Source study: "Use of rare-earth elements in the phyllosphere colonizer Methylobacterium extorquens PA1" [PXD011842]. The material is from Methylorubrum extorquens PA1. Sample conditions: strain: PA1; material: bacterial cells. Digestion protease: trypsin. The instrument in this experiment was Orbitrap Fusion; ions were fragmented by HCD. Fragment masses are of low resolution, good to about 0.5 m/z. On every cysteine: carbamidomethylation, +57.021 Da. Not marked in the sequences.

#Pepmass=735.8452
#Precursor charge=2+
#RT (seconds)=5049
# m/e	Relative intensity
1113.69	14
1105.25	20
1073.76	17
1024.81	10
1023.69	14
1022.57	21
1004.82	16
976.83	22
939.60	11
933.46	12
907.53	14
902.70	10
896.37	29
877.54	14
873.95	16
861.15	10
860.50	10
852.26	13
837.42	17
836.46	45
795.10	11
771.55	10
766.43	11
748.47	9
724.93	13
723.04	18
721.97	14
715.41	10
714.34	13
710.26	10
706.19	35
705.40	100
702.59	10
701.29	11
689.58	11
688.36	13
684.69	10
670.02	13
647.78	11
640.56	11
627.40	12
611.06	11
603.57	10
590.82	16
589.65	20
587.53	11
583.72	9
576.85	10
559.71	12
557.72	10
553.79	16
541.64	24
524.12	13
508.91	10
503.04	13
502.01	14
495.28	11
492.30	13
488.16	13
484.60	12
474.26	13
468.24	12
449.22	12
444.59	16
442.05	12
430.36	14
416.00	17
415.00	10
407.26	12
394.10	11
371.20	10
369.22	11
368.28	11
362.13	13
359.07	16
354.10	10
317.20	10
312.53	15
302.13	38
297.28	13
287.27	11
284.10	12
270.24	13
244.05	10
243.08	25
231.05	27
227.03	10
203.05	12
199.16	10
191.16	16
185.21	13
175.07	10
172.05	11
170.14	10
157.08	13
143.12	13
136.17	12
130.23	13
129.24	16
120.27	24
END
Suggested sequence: TEAFWMPFTANR
Confidence in the match: 0.99
Modified residues: none | Mass error: -0.2 ppm | Explained intensity: 22% | Cleavages seen: 6 of 11 | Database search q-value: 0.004 | Protein's organism: Methylorubrum extorquens | Observed mass: 1469.676 Da
Fragment annotation: y(6) 705.40, y(7) 836.46, b(3) 302.13, b(2) 231.05, y(8) 1022.57, y(7) isotope 837.42, y(8) isotope 1023.69, y(6)-NH3 688.36, b(3)-H2O 284.10, b(4) 449.22, a(2) 203.05, b(6) 766.43, y(1) 175.07